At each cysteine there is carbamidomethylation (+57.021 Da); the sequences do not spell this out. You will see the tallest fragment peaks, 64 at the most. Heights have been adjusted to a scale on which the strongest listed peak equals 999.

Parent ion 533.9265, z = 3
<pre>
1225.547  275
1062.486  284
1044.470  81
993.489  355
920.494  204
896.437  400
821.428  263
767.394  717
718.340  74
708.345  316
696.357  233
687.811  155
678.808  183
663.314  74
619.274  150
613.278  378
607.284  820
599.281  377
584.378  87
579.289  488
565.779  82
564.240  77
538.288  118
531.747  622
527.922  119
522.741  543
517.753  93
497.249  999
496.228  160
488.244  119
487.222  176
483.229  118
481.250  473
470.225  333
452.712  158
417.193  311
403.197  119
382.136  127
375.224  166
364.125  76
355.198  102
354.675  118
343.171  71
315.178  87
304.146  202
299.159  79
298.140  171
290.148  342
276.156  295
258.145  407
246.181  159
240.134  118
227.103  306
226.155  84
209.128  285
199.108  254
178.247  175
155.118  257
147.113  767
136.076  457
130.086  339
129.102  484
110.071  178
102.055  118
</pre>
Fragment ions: imm. E (102.055); imm. H (110.071); y1-H2O (129.102); y1-NH3 (130.086); imm. Y (136.076); y1 (147.113); b2-NH3 (209.128); b2 (226.155); b4-NH3²⁺ (227.103); y2-H2O (258.145); y2 (276.156); int. PEA (298.140); b5²⁺ (304.146); b3 (355.198); int. EDH-H2O (364.125); y3 (375.224); int. EDH (382.136); b7²⁺ (417.193); b8²⁺ (452.712); b4 (470.225); b9-H2O²⁺ (487.222); y9-H2O²⁺ (488.244); b9²⁺ (496.228); y9²⁺ (497.249); b10-H2O²⁺ (522.741); prec-H2O³⁺ (527.922); b10²⁺ (531.747); y4 (538.288); y10²⁺ (565.779); a5 (579.289); b5 (607.284); b11²⁺ (613.278); int. PEASAY (619.274); y12-H2O²⁺ (678.808); y12²⁺ (687.811); y6 (696.357); y7 (767.394); y8 (896.437); y9 (993.489); b10-H2O (1044.470); b10 (1062.486); b11 (1225.547)
First choice: [Delta:H(2)C(2)]-AKEDHPEASAYVEK
Confidence: 0.85
Theoretical neutral mass: 1598.7577 Da
Intensity explained: 77%
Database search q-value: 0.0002

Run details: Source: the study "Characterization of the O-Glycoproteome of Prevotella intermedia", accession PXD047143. Organism of origin: Prevotella intermedia ATCC 25611 = DSM 20706. Recorded for this sample: strain: ATCC 25611. Proteins were subjected to digestion with trypsin. Spectra were acquired on Orbitrap Fusion Lumos.